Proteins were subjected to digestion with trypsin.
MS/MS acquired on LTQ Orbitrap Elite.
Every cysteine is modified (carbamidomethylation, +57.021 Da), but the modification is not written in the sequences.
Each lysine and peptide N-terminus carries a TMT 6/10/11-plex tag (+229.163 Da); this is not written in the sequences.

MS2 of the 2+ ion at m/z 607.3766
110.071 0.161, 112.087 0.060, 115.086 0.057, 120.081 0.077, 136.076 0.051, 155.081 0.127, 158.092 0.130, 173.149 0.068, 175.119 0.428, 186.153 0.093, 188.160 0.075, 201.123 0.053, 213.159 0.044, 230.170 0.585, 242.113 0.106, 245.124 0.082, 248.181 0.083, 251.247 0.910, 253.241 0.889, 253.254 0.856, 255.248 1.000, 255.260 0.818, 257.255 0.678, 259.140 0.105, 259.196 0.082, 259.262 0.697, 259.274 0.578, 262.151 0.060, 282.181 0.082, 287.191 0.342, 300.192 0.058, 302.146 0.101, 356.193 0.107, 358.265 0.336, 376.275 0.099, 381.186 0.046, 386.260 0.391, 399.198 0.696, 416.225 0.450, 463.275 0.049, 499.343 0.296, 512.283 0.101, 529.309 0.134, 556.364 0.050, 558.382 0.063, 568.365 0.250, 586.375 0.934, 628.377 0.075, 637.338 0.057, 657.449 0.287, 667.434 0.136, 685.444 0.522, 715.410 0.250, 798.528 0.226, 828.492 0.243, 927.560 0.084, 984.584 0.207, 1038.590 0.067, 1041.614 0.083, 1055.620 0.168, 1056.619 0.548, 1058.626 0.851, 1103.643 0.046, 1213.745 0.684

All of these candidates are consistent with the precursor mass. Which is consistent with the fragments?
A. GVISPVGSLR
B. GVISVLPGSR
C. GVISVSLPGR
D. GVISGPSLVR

Choice B, GVISVLPGSR. Matched fragment ions of the b and y series: 9 for A, 14 for B, 11 for C and 9 for D.

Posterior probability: 99%
Ions assigned:
112.087  immonium R-NH3
158.092  y1-NH3
175.119  y1
230.170  cleaved tag
242.113  int. PGS
245.124  y2-NH3
259.196  a1
262.151  y2
282.181  int. VIS-H2O
287.191  b1
300.192  int. VIS
302.146  y3-NH3
358.265  a2
386.260  b2
399.198  y4-NH3
416.225  y4
499.343  b3
512.283  y5-NH3
529.309  y5
558.382  a4
568.365  b4-H2O
586.375  b4
628.377  y6
657.449  a5
667.434  b5-H2O
685.444  b5
715.410  y7
798.528  b6
828.492  y8
927.560  y9
1213.745  parent